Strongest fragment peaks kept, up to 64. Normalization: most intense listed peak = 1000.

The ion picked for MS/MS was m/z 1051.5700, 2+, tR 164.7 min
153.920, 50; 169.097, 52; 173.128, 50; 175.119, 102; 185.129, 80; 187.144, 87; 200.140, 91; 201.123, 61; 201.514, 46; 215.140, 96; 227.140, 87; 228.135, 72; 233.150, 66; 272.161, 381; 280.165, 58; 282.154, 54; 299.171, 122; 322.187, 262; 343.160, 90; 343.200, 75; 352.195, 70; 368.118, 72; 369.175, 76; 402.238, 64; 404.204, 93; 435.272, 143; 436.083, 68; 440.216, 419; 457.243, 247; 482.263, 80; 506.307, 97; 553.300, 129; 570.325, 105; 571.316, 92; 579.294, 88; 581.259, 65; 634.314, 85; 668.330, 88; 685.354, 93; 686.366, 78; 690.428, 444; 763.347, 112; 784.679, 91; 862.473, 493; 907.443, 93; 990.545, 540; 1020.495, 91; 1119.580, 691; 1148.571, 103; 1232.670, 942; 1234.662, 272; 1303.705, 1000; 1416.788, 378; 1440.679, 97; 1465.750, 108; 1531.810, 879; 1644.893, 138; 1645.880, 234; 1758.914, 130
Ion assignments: y1 +R (175.12), y2 +F (322.19), y3 +L (435.27), y4 +A (506.31), y6 +AL (690.43), y8 +GD (862.47), y9 +Q (990.55), y10 +E (1119.58), y11 +L (1232.67), y12 +A (1303.71), y13 +L (1416.79), y14 +D (1531.81), y15 +I (1644.89), b3 +SAL (272.16), b4 +A (343.20), b5 +N (457.24), b6 +I (570.33), b7 +D (685.35), b5-NH3 (440.22), b6-NH3 (553.30), b7-NH3 (668.33), int(AL) (185.13), int(NI-CO) (200.14), int(NI) (228.14), int(LAN) (299.17), int(NID) (343.16)
Possible peptides:
* SALANIDLALEQGDALALFR as its M+1 isotope | 90%
Elemental formula: C93H153N25O30
Precursor neutral mass: 2101.125 Da (M+1 peak)
Residues the ladder does not order: S1-L3, G13-D14, A15-L16

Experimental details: The sample was obtained from Homo sapiens. Sample details: material: monocyte culture supernatant (secretome); method: SDS-PAGE in-gel digest, nanoLC-MS/MS Q Exactive HCD, label-free. Precursor fragmentation: HCD.